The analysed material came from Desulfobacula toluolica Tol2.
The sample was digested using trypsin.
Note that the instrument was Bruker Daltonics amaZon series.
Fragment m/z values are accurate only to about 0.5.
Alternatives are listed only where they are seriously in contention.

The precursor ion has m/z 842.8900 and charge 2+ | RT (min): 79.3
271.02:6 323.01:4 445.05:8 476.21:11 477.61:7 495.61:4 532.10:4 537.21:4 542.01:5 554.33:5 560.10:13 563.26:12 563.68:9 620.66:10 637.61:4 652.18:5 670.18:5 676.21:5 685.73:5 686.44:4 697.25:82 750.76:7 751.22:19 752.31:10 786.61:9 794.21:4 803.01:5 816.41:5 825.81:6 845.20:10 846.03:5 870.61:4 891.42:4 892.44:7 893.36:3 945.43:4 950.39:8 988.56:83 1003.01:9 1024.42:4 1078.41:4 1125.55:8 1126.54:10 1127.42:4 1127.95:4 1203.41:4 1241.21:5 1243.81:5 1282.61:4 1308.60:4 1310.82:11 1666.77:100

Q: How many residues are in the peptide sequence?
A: 15 residues in total.

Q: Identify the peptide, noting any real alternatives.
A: IAMEDHPGVQMVMAR
Confidence in the match: 0.99
Competing matches: none

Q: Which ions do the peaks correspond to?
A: 988.56 [y9], 697.25 [b6], 751.22 [y13^2], 560.10 [b5], 563.26 [y10^2], 476.21 [y4], 620.66 [y11^2], 786.61 [y14^2], 950.39 [b9], 445.05 [b4], 1125.55 [y10], 816.41 [y7-H2O], 532.10 [a5], 1078.41 [b10], 1308.60 [b12], 794.21 [b7], 891.42 [y8]

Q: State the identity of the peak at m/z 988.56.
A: You are looking at y9 at m/z 988.56, which corresponds to the last 9 residues (PGVQMVMAR), charge 1+.